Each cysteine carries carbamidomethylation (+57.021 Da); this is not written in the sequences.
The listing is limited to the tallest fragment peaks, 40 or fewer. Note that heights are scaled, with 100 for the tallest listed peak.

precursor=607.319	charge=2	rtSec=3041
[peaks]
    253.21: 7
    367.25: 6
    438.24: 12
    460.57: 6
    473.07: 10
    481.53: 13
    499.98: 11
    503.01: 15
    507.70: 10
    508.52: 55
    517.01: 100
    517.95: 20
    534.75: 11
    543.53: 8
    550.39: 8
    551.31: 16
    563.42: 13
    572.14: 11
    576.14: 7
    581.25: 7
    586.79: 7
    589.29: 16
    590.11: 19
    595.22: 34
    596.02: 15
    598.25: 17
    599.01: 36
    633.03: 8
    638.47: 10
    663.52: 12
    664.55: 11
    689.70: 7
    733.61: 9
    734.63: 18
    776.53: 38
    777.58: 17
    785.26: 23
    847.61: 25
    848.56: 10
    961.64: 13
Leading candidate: NQHGLLLANAY (99%)
Mods: none
Monoisotopic mass: 1212.6251 Da
Backbone bonds with an ion: 7 of 10
Precursor neutral mass: 1212.623 Da
Residues whose order the peaks leave open: N1-G4
Matched peaks: 517.01 b10 2+ | 776.53 b7 | 847.61 b8 | 598.25 p-H2O 2+ | 777.58 y7 | 551.31 y5 | 481.53 b9 2+ | 961.64 b9 | 438.24 y4 | 663.52 b6 | 848.56 b8 13C | 550.39 b5 | 253.21 y2 | 367.25 y3

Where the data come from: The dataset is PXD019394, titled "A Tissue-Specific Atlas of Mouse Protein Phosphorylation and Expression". Species sampled: Mus musculus. Experimental condition: run type: fraction series; material: brain; extract: whole proteome, in-gel tryptic digest; fraction: 4. Proteolytic enzyme: trypsin. Instrument: LTQ Orbitrap; fragmentation: CID. Fragment m/z values are accurate only to about 0.5.